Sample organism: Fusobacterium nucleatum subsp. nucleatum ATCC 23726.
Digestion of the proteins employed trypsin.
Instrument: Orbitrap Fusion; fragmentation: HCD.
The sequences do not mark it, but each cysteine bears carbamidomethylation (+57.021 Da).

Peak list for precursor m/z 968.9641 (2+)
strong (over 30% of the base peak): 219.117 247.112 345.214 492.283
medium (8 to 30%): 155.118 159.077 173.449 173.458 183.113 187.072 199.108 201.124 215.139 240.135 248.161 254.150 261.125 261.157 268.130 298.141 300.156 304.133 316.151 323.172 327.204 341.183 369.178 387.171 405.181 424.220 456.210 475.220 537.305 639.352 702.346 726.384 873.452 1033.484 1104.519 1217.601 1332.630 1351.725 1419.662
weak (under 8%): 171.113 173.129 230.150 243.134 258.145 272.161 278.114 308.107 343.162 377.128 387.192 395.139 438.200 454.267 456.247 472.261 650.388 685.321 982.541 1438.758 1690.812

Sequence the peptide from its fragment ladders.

Converting the precursor at m/z 968.9641 (2+) to neutral mass gives 1935.914 Da.

y ladder (C-terminus first), start = water + proton (19.018):
y2 248.161: +229.143 = possibly K + T (order not shown)
y3 345.214: +97.053 = P
y4 492.283: +147.069 = F
y5 639.352: +147.069 = F
y6 726.384: +87.032 = S
y7 873.452: +147.068 = F
y8 1033.484: +160.032 = C(+57.02)
y9 1104.519: +71.035 = A
y10 1217.601: +113.082 = L/I
y11 1332.630: +115.029 = D
y12 1419.662: +87.032 = S
y? 1690.812: +271.150 = a gap, not read here
MH+ - last y ion: 246.11 = possibly M(+15.99) + V (order not shown)

Beginning at a proton (1.007), read the b ions from the N-terminus:
b2 247.112: +246.105 = possibly M(+15.99) + V (order not shown)
b3 304.133: +57.021 = G
b4 405.181: +101.048 = T

b 405.181 plus y 1419.662 differs from the neutral mass plus two protons by 113.09 = L/I

What the steps support is <gap 246.105>GTLSDLACFSFFP<gap 229.143>; they leave the rest open. Any L could be I.

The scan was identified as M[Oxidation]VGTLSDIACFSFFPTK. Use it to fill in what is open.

The gap of 246.105 is M[Oxidation]V, calculated 246.104.
The gap of 229.143 is TK, calculated 229.143.
Calculated mass 1935.911 Da; observed 1935.914 Da.

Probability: 0.99
Assigned peaks: 159.077 -> internal GT | 171.113 -> internal PT-CO | 173.129 -> internal LS-CO | 183.113 -> b2-CH4SO | 199.108 -> internal PT | 201.124 -> internal LS | 215.139 -> internal TL | 219.117 -> a2 | 230.150 -> y2-H2O | 240.135 -> b3-CH4SO | 247.112 -> b2 | 248.161 -> y2 | 254.150 -> internal GTL-H2O | 258.145 -> internal VGT | 272.161 -> internal GTL | 298.141 -> internal LSD-H2O | 300.156 -> internal DIA | 304.133 -> b3 | 308.107 -> internal CF | 316.151 -> internal LSD | 327.204 -> y3-H2O | 341.183 -> b4-CH4SO | 345.214 -> y3 | 377.128 -> internal CFS-H2O | 387.171 -> b4-H2O | 395.139 -> internal CFS | 405.181 -> b4 | 454.267 -> b5-CH4SO | 492.283 -> y4 | 639.352 -> y5 | 726.384 -> y6 | 873.452 -> y7 | 1033.484 -> y8 | 1104.519 -> y9 | 1217.601 -> y10 | 1332.630 -> y11 | 1419.662 -> y12 | 1690.812 -> y15